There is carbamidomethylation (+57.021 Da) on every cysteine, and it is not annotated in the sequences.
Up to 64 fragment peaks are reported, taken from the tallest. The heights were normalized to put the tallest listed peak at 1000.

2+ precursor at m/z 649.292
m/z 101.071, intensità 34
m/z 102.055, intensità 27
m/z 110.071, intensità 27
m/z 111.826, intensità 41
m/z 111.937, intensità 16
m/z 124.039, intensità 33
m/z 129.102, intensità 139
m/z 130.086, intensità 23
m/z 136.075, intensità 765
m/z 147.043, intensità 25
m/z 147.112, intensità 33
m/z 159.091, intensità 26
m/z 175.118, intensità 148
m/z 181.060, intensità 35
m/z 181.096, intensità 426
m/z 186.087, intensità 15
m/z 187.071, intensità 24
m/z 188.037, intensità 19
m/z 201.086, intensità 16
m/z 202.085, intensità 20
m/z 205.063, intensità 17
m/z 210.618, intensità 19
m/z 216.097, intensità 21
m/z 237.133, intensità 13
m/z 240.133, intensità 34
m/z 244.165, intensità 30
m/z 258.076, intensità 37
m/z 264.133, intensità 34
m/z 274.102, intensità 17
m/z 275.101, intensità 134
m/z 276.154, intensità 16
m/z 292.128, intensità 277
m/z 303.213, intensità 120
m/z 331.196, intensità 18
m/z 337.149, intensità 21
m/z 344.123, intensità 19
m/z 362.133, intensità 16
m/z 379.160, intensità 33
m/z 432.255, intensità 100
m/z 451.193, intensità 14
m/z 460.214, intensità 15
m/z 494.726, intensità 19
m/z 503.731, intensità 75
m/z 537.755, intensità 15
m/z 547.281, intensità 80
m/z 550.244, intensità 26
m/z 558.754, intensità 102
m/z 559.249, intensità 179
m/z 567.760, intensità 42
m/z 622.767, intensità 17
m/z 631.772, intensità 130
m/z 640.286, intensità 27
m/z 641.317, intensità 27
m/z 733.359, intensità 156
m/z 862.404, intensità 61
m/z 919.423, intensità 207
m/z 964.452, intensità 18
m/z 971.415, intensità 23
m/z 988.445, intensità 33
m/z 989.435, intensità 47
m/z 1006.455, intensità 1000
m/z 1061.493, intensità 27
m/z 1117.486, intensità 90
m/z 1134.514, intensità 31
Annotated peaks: imm. Q at 101.071, imm. E at 102.055, imm. Y at 136.075, imm. W at 159.091, y1 at 175.118, internal GE at 187.071, internal QS at 216.097, a2 at 264.133, internal SGE at 274.102, b2-NH3 at 275.101, b2 at 292.128, y2 at 303.213, b3-NH3 at 362.133, b3 at 379.160, y3 at 432.255, y7 2+ at 460.214, y8-H2O 2+ at 494.726, y8 2+ at 503.731, y4 at 547.281, y9-H2O 2+ at 558.754, y9-NH3 2+ at 559.249, y9 2+ at 567.760, p-H2O 2+ at 640.286, y5 at 733.359, y6 at 862.404, y7 at 919.423, y8-H2O at 988.445, y8-NH3 at 989.435, y8 at 1006.455, y9-NH3 at 1117.486, y9 at 1134.514
Candidate: YQSGEWDEKR
Estimated confidence: confident
Modified residues: none
Theoretical neutral mass: 1296.5735 Da
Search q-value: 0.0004
Measured neutral mass: 1296.569 Da
Order not shown by the fragments: none

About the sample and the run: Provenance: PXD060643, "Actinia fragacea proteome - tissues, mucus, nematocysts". This sample is of Actinia fragacea origin. Conditions of this sample: extract: SDT buffer protein extract, trypsin digest. The proteins underwent trypsin digestion. Instrument used: Q Exactive HF. Fragmentation used: HCD.